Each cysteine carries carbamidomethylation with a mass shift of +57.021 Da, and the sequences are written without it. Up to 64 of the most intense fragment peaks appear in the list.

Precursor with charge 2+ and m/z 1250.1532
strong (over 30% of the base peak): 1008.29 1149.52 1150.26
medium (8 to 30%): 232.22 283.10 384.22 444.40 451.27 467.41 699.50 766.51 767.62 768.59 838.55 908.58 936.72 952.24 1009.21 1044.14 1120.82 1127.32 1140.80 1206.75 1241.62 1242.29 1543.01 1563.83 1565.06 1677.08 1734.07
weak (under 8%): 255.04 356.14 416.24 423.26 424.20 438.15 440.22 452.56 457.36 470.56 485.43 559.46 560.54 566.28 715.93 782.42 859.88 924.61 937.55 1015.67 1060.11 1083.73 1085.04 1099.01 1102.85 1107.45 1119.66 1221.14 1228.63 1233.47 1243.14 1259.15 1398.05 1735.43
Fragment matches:
  232.22 y2
  444.40 y4
  559.46 y5
  838.55 y8
  1563.83 y16
  782.42 y16 2+
  1677.08 y17
  1734.07 y18
  1008.29 y21 2+
  1149.52 y24 2+
  485.43 b5
  766.51 b8
  936.72 b10
  467.41 b5-H2O
  1015.67 b11-H2O
  457.36 a5
  908.58 a10
  937.55 b10 isotope
Proposed sequence: TTPNAPALGLPTGNAGDLAHADLVGR, very likely, 90%
Elemental formula: C107H175N33O36; Monoisotopic mass: 2498.2877 Da; Precursor error: +1.6 ppm; Intensity explained: 42%; Backbone bonds with an ion: 9 of 25; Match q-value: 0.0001; From protein: cysteine desulfurase (KEC54_06695, A0AAX3WM19); Protein's organism: Methylorubrum extorquens; Observed mass: 2498.292 Da; Order taken from the database: P3-A5, P6-L8, P11-L18, A19-A21, L23-V24, G25-R26

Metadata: Source species: Methylorubrum extorquens PA1. Proteolysis was carried out with trypsin. MS2 spectra: HCD, acquired on Orbitrap Fusion. The fragment scans are low resolution (about ±0.5 m/z).